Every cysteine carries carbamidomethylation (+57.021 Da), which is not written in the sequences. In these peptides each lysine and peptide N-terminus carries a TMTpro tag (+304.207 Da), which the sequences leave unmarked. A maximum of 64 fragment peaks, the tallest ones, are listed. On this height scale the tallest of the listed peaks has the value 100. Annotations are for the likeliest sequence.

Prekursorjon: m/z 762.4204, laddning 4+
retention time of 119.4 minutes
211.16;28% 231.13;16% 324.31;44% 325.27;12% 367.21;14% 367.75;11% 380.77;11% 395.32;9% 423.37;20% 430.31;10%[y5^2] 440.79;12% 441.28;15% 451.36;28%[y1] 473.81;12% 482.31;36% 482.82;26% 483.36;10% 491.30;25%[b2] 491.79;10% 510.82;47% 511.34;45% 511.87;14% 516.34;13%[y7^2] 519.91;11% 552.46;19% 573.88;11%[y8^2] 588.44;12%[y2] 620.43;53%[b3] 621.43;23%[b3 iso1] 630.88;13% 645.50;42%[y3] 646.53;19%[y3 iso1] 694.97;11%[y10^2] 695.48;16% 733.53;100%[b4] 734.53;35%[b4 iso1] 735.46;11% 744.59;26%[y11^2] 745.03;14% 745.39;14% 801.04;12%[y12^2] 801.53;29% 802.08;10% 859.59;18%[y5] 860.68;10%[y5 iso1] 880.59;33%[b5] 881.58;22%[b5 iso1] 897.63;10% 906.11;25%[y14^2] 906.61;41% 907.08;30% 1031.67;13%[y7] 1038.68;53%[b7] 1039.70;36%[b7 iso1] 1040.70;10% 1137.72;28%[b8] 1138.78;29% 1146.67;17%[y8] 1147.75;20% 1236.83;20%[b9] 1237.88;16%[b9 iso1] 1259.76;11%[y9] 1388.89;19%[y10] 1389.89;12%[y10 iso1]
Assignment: GEELFTGVVPILVELDGDVN[Deamidated]GHK (0.98)
Formula: C125[13C]14H222N28[15N]4O43
Theoretical neutral mass: 3045.6520 Da
Matched intensity: 53%
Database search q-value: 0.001
Protein's organism: Aequorea victoria
Measured neutral mass: 3045.652 Da

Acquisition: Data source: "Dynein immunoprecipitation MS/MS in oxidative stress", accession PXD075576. This sample is of Homo sapiens origin. The sample was digested using trypsin. Tandem mass spectra were obtained on Orbitrap Eclipse by means of HCD fragmentation. Expect fragment mass errors of up to 0.5 m/z.